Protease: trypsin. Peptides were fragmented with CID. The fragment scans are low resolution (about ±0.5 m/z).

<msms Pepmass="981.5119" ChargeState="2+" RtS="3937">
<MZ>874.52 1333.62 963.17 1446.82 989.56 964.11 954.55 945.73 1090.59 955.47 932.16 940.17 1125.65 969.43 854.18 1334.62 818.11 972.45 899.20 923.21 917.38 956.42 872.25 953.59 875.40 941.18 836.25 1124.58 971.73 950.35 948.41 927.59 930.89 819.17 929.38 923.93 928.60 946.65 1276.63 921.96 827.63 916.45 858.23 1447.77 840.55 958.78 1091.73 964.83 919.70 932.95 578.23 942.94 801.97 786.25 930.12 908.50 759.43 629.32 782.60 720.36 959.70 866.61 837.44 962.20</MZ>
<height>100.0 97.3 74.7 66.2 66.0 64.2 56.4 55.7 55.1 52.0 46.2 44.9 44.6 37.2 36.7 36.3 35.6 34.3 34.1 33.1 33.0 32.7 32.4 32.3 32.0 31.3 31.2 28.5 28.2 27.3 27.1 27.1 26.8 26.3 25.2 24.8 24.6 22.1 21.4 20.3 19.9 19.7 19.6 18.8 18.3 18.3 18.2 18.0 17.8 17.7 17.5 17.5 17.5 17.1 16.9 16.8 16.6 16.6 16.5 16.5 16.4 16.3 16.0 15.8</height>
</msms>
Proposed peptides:
  TEATIIGGETPSNLGQVFK: 0.90
Mods: none
Calculated monoisotopic mass: 1961.0106 Da
Precursor error: -0.7 ppm
Share of listed intensity explained: 26%
Bonds covered: 8 of 18
Stretches of unproven order: A3-I5, G8-E9, P11-L14, G15-K19
Fragment ions: 578.23: y5; 989.56: y9; 1090.59: y10; 1276.63: y12; 1333.62: y13; 1446.82: y14; 866.61: y17 2+; 930.89: y18 2+; 629.32: b6; 872.25: b9; 972.45: precursor-H2O 2+; 1091.73: y10 iso1; 1334.62: y13 iso1; 1447.77: y14 iso1